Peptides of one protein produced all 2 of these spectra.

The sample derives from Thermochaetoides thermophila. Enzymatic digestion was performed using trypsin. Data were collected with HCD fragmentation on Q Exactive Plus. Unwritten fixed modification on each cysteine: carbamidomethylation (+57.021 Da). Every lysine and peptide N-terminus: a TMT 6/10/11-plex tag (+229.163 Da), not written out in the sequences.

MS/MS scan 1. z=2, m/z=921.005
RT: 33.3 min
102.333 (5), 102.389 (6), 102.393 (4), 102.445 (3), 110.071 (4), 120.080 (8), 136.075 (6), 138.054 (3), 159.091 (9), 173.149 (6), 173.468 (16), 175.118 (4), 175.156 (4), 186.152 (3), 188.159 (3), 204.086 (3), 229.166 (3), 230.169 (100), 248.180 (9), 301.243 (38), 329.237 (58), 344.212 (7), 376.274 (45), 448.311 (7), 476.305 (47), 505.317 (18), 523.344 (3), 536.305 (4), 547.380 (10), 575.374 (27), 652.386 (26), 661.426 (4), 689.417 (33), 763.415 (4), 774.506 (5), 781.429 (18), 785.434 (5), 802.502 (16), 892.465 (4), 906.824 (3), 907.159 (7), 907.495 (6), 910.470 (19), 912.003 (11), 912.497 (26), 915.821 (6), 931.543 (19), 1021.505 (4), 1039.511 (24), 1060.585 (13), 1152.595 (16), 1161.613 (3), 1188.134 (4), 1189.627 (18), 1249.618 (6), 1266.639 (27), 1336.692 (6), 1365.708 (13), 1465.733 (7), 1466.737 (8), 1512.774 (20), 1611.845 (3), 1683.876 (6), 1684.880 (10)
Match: VFVNLEEEFEK (confident)
Annotated peaks: 230.17 (tag ion) | 329.24 (b1) | 476.31 (b2) | 376.27 (y1) | 301.24 (a1) | 689.42 (b4) | 575.37 (b3) | 1266.64 (y8) | 652.39 (y3) | 912.50 (prec-NH3 2+) | 1039.51 (y6) | 1512.77 (y10) | 910.47 (y5) | 931.54 (b6) | 505.32 (y2) | 1189.63 (b8) | 781.43 (y4) | 802.50 (b5) | 1152.60 (y7) | 1060.59 (b7) | 1365.71 (y9) | 912.00 (prec-H2O 2+) | 547.38 (a3) | 120.08 (immonium F) | 1466.74 (b10 13C) | 1465.73 (b10) | 448.31 (a2) | 1336.69 (b9) | 1249.62 (y8-NH3) | 774.51 (a5) | 661.43 (a4) | 1021.51 (y6-H2O) | 763.42 (y4-H2O) | 892.47 (y5-H2O)

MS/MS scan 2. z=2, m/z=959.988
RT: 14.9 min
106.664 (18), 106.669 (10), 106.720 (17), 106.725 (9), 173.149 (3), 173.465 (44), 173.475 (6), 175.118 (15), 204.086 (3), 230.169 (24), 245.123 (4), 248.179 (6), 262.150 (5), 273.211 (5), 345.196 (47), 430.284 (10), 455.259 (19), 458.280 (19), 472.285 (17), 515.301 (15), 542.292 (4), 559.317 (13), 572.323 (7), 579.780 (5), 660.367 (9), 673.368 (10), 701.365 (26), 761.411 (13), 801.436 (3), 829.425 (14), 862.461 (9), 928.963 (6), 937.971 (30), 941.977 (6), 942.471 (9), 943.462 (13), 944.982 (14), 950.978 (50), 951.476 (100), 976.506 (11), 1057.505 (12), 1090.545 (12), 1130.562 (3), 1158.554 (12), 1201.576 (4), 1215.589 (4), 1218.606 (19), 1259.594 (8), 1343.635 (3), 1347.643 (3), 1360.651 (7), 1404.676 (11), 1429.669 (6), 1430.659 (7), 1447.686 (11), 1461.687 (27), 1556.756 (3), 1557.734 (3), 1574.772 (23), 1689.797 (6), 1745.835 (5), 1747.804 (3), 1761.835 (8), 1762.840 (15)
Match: DLGGEQNNTTTSPLSR (confident)
Annotated peaks: 951.48 (prec-NH3 2+) | 950.98 (prec-H2O 2+) | 345.20 (b1) | 1461.69 (y14) | 701.37 (b5) | 230.17 (tag ion) | 1574.77 (y15) | 458.28 (b2) | 1218.61 (y11) | 455.26 (y4-NH3) | 472.29 (y4) | 175.12 (y1) | 515.30 (b3) | 829.43 (b6) | 559.32 (y5) | 943.46 (b7) | 761.41 (y7) | 1090.55 (y10) | 1158.55 (b9) | 1057.51 (b8) | 976.51 (y9) | 1404.68 (y13) | 1447.69 (b12) | 673.37 (a5) | 430.28 (a2) | 660.37 (y6) | 862.46 (y8) | 1259.59 (b10) | 572.32 (b4) | 1360.65 (b11) | 1430.66 (b12-NH3) | 1429.67 (b12-H2O) | 262.15 (y2) | 245.12 (y2-NH3) | 542.29 (y5-NH3) | 1201.58 (y11-NH3) | 1557.73 (y15-NH3) | 1343.64 (b11-NH3) | 1347.64 (y12) | 1556.76 (y15-H2O) | 1130.56 (a9)

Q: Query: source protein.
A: Amino-acid acetyltransferase, mitochondrial (CTHT_0032970, G0S5H4, Chaetomium thermophilum).

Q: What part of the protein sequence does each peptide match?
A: DLGGEQNNTTTSPLSR (249-264), VFVNLEEEFEK (291-301).

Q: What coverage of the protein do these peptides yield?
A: Coverage: 27 of 621 residues, 4%.